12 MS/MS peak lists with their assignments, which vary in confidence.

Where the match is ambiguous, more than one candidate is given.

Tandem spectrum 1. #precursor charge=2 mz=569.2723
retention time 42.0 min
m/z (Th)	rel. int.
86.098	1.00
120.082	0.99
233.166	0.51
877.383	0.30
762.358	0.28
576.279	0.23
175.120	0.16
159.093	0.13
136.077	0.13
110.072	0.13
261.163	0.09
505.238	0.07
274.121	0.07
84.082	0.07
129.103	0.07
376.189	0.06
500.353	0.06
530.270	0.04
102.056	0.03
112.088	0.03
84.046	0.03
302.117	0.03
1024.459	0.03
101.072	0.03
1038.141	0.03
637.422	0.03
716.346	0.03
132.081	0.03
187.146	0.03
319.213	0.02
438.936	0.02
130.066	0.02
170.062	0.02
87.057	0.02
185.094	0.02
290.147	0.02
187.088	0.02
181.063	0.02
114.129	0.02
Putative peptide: LFDWANTS(+27.99)R
Est. probability: 0.85
Close rivals: none found
Modified residues: formylation on S8 | Stretches of unproven order: N6-T7
Assigned peaks: imm L/I = 86.10; imm F = 120.08; a2 = 233.17; y7 = 877.38; y6 = 762.36; y5 = 576.28; y1 = 175.12; imm W = 159.09; b2 = 261.16; y4 = 505.24; internal-DW-CO = 274.12; b3 = 376.19; imm R-NH3 = 112.09; internal-DW = 302.12; y8 = 1024.46; imm N = 87.06; y2 = 290.15

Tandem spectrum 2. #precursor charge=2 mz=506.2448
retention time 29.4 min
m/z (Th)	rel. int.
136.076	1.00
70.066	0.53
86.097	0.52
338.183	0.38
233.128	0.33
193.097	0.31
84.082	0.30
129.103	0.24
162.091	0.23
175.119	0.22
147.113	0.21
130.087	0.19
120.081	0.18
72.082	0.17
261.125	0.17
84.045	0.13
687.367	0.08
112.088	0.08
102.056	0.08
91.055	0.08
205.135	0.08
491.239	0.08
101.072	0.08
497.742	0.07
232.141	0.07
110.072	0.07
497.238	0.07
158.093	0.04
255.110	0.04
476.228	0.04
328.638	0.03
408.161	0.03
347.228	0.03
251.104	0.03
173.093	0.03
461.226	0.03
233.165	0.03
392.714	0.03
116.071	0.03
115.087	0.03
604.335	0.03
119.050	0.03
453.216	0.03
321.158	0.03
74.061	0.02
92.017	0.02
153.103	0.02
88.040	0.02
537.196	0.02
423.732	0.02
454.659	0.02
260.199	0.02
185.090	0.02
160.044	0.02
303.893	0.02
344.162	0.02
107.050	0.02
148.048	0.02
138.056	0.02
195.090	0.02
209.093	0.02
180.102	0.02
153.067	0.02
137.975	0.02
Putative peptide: (+26.02)-YAM(+15.99)EQSIK
Est. probability: 0.70
Close rivals: none found
Assigned peaks: imm Y = 136.08; imm L/I = 86.10; a2 = 233.13; imm K-NH3 = 84.08; y1-H2O = 129.10; a1 = 162.09; y1 = 147.11; y1-NH3 = 130.09; b2 = 261.13; imm E-H2O = 84.05; y6-CH4SO = 687.37; imm E = 102.06; imm Q = 101.07; precursor-H2O²⁺ iso1 = 497.74; precursor-H2O²⁺ = 497.24; b3 = 408.16; y3 = 347.23; y5 = 604.34; b4 = 537.20; y2 = 260.20; b3-CH4SO = 344.16

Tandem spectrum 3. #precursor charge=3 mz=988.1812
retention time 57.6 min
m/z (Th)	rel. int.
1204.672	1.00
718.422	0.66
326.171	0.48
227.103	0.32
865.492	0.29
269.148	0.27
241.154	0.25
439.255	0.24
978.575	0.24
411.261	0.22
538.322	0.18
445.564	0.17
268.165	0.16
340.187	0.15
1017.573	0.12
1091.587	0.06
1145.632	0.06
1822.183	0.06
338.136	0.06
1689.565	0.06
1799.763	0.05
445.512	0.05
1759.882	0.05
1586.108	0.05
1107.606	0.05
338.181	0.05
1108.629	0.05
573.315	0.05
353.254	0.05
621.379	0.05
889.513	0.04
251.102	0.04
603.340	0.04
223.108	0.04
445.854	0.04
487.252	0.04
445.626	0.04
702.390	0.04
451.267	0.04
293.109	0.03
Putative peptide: (+26.02)-LEGLVLTHQQFSSYEPELFPGLIYR
Est. probability: 0.90
Close rivals: none found
Modified residues: an acetaldehyde adduct on the N-terminus | Stretches of unproven order: L1-E2, L6-H8, F11-E15, G21-L22, Y24-R25
Assigned peaks: y10 = 1204.67; y6 = 718.42; b3 = 326.17; internal-EP = 227.10; y7 = 865.49; b2 = 269.15; a2 = 241.15; b4 = 439.26; y8 = 978.58; a4 = 411.26; b5 = 538.32; internal-PGL = 268.17; internal-PEL = 340.19; b9 = 1017.57; b10 = 1145.63; internal-SSY = 338.14; y9 = 1107.61; y2 = 338.18; b10²⁺ = 573.32; y5 = 621.38; b8 = 889.51; internal-SY = 251.10; internal-SY-CO = 223.11; internal-PELF = 487.25; y3 = 451.27

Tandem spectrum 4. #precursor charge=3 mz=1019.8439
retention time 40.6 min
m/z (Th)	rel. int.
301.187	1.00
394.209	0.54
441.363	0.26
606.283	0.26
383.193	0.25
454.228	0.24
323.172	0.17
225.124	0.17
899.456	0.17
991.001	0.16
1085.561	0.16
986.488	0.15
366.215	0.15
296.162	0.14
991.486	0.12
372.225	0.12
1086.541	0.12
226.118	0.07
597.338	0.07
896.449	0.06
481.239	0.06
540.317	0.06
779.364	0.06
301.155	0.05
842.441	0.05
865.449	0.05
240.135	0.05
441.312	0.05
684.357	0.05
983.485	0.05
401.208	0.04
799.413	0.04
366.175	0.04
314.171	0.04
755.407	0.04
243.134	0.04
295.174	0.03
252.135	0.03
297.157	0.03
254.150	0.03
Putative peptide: (+42.01)-VTASAPGPAAPDPPGTGASGATVVSGSASGPAAPGK
Est. probability: 0.35
Close rivals: none found
Assigned peaks: y3 = 301.19; internal-PGPAA = 394.21; b4-H2O = 383.19; b5-H2O = 454.23; internal-APGP = 323.17; b2-H2O = 225.12; y11 = 899.46; y24²⁺ = 991.00; y13 = 1085.56; y12 = 986.49; b3-H2O = 296.16; y4 = 372.23; internal-APG = 226.12; y7 = 597.34; internal-PPGTGA = 481.24; y6 = 540.32; y10 = 842.44; b10 = 865.45; internal-PAA = 240.14; y8 = 684.36; b4 = 401.21; b3 = 314.17; y9 = 755.41; b2 = 243.13; internal-PGP = 252.14; internal-GPAA = 297.16

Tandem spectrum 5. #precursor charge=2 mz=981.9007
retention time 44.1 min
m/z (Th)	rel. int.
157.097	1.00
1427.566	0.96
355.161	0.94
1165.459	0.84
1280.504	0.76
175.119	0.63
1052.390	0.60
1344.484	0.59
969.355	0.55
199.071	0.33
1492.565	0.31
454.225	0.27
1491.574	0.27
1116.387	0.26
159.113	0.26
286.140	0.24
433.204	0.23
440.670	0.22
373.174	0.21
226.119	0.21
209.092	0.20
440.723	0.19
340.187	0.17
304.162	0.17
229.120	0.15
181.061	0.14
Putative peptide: GVESVFDIM(+15.99)EM(+31.99)EDEER
Est. probability: 0.85
Close rivals: none found
Modified residues: oxidation on M9 and dioxidation on M11 | Stretches of unproven order: G1-V2, D7-I8, E10-D13
Assigned peaks: b2 = 157.10; y11-CH4SO = 1427.57; b4-H2O = 355.16; y10-CH4SO = 1280.50; y1 = 175.12; y8-CH4SO = 1052.39; y10 = 1344.48; y7 = 969.36; y11 iso1 = 1492.57; b5-H2O = 454.23; y11 = 1491.57; y8 = 1116.39; b3 = 286.14; y3 = 433.20; b4 = 373.17; y2 = 304.16; internal-VE = 229.12

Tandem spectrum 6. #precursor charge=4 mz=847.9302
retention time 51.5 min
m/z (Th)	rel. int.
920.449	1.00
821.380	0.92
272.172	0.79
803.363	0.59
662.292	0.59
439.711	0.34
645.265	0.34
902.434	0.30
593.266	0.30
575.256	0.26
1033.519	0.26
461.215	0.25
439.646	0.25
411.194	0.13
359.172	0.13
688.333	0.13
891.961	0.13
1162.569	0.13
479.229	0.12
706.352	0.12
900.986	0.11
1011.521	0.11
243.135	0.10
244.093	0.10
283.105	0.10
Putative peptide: no peptide assigned

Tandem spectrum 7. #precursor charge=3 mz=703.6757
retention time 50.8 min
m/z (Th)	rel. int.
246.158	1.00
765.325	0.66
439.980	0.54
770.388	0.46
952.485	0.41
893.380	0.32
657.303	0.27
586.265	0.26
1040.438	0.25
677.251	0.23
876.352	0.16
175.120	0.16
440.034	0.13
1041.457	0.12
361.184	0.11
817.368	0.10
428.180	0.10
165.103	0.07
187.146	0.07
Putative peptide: FSDHVALLSVFQAW(+31.99)DDAR
Est. probability: 0.85
Close rivals: none found
Modified residues: dioxidation on W14 | Stretches of unproven order: F1-V5, L8-F11, A13-D15
Assigned peaks: y2 = 246.16; y6 = 765.33; b7 = 770.39; y7 = 893.38; b6 = 657.30; b5 = 586.27; y5-NH3 = 677.25; y7-NH3 = 876.35; y1 = 175.12; y3 = 361.18

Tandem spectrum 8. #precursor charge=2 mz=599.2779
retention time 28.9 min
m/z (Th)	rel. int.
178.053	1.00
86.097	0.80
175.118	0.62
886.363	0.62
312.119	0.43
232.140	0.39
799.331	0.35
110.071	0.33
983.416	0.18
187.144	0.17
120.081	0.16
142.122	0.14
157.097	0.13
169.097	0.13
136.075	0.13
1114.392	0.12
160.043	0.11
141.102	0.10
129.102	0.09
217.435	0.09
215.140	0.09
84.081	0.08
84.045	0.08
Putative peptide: LTPSGYEW(+31.99)GR
Est. probability: 0.85
Close rivals: none found
Modified residues: dioxidation on W8 | Stretches of unproven order: L1-T2, G5-W8
Assigned peaks: imm L/I = 86.10; y1 = 175.12; y7 = 886.36; y2 = 232.14; y6 = 799.33; y8 = 983.42; a2 = 187.14; imm Y = 136.08; b2 = 215.14; imm E-H2O = 84.05

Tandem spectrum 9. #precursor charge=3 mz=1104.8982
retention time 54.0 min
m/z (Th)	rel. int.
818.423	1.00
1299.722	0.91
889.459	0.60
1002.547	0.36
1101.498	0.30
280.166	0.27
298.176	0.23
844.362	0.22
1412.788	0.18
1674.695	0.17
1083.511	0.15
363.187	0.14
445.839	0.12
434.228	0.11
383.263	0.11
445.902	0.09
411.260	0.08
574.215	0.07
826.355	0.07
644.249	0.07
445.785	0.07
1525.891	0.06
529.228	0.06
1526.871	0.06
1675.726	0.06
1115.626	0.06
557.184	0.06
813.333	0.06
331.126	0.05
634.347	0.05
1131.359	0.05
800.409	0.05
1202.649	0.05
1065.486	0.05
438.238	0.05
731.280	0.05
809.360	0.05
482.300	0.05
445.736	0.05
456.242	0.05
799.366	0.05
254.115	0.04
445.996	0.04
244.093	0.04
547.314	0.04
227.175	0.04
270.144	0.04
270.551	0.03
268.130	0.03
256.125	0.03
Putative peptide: (+42.01)-DKDQDSITGVSENGEGIILPSIIAPSSLASEK
Est. probability: 0.85
Close rivals: none found
Modified residues: acetylation on the N-terminus | Stretches of unproven order: D1-Q4, T8-V10, S11-E15, P25-S26, S30-K32
Assigned peaks: y8 = 818.42; y13 = 1299.72; y9 = 889.46; y10 = 1002.55; b10 = 1101.50; internal-LPS-H2O = 280.17; internal-LPS = 298.18; b7 = 844.36; y14 = 1412.79; b16 = 1674.70; b10-H2O = 1083.51; y3 = 363.19; y4 = 434.23; internal-ILPS = 411.26; b7-H2O = 826.36; b5 = 644.25; y15 = 1525.89; b4 = 529.23; y11 = 1115.63; internal-QDS = 331.13; y6 = 634.35; y8-H2O = 800.41; y12 = 1202.65; b6 = 731.28; b15²⁺ = 809.36; internal-PSSLA = 456.24; internal-DQ = 244.09; y5 = 547.31; internal-II = 227.18; b2-H2O = 268.13

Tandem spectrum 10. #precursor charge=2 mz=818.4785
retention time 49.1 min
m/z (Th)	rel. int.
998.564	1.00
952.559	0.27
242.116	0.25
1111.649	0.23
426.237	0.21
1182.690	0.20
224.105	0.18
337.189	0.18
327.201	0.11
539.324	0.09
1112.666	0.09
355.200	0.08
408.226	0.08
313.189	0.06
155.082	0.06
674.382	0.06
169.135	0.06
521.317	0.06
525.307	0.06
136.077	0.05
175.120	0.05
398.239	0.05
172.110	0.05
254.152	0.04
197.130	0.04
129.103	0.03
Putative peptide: VPGSIALPVQTLVS(+27.99)AR
Est. probability: 0.30
Close rivals: VPGSIALPVQT(+27.99)LVSAR - 0.10
These differ only in where the modification sits.
Assigned peaks for the leading candidate: y9 = 998.56; internal-PGS = 242.12; y10 = 1111.65; internal-PVQT = 426.24; y11 = 1182.69; internal-PGS-H2O = 224.11; internal-PVQTL = 539.32; internal-PGSI = 355.20; internal-PG = 155.08; y6 = 674.38; a2 = 169.14; b6 = 525.31; y1 = 175.12; b3 = 254.15; b2 = 197.13

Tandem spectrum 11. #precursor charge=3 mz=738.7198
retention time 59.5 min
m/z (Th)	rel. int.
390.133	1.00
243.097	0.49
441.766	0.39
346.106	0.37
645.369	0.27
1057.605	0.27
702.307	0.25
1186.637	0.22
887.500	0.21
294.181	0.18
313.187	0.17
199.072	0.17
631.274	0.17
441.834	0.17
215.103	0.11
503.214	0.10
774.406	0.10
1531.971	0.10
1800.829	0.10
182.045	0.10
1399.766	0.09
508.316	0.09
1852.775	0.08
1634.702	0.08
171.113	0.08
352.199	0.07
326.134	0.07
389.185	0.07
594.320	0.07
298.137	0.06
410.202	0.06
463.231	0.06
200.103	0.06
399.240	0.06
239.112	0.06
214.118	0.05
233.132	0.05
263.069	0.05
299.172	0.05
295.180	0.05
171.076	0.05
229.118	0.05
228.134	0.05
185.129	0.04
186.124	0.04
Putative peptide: (+26.02)-TDM(+15.99)IQALGGVEGILEHTLFK
Est. probability: 0.90
Close rivals: none found
Modified residues: an acetaldehyde adduct on the N-terminus and oxidation on M3 | Stretches of unproven order: T1-D2, G8-V10, G12-I13, T17-L18, F19-K20
Assigned peaks: b3 = 390.13; b2 = 243.10; y5 = 645.37; y9 = 1057.61; b6 = 702.31; y10 = 1186.64; y7 = 887.50; y2 = 294.18; internal-IQA = 313.19; b5 = 631.27; a2 = 215.10; b4 = 503.21; y6 = 774.41; y13 = 1399.77; y4 = 508.32; internal-LG = 171.11; internal-HTL = 352.20; b3-CH4SO = 326.13; internal-M(+15.99)IQ = 389.19; internal-QA = 200.10; internal-HT = 239.11; internal-GGV = 214.12; internal-DM(+15.99) = 263.07; internal-ALGG = 299.17; internal-VE = 229.12; internal-LGG = 228.13; internal-AL = 185.13

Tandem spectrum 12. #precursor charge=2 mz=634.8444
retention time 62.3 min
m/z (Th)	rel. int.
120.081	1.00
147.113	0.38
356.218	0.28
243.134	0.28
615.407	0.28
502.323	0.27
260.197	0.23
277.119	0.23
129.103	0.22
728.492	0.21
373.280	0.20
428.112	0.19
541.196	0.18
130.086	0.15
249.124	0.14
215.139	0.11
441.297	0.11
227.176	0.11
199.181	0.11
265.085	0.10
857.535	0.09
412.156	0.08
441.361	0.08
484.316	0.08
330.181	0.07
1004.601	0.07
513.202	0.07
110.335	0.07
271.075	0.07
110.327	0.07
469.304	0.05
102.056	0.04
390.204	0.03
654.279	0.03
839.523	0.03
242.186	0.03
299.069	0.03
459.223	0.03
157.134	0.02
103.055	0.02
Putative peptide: IC(+47.98)FELLELLK
Est. probability: 0.90
Close rivals: none found
Modified residues: trioxidation on C2 | Stretches of unproven order: I1-C2
Assigned peaks: imm F = 120.08; y1 = 147.11; internal-ELL = 356.22; internal-EL = 243.13; y5 = 615.41; y4 = 502.32; y2 = 260.20; internal-FE = 277.12; y1-H2O = 129.10; y6 = 728.49; y3 = 373.28; internal-C(+47.98)FE = 428.11; b4 = 541.20; y1-NH3 = 130.09; internal-FE-CO = 249.12; internal-EL-CO = 215.14; internal-LL = 227.18; internal-LL-CO = 199.18; b2 = 265.09; y7 = 857.54; b3 = 412.16; y4-H2O = 484.32; y8 = 1004.60; a4 = 513.20; internal-C(+47.98)F-CO = 271.08; internal-LLEL = 469.30; imm E = 102.06; internal-FEL = 390.20; b5 = 654.28; y7-H2O = 839.52; y2-H2O = 242.19; internal-C(+47.98)F = 299.07

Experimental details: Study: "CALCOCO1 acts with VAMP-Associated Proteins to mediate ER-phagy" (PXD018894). Sample organism: Homo sapiens. Recorded for this sample: strain: Flp-In T-REx HEK293; material: cell lysate; genotype: stable expression of EGFP-CALCOCO1; treatment: bait: EGFP-CALCOCO1; extract: GFP immunoprecipitate. Digested with trypsin. Recorded with HCD fragmentation (instrument: Q Exactive).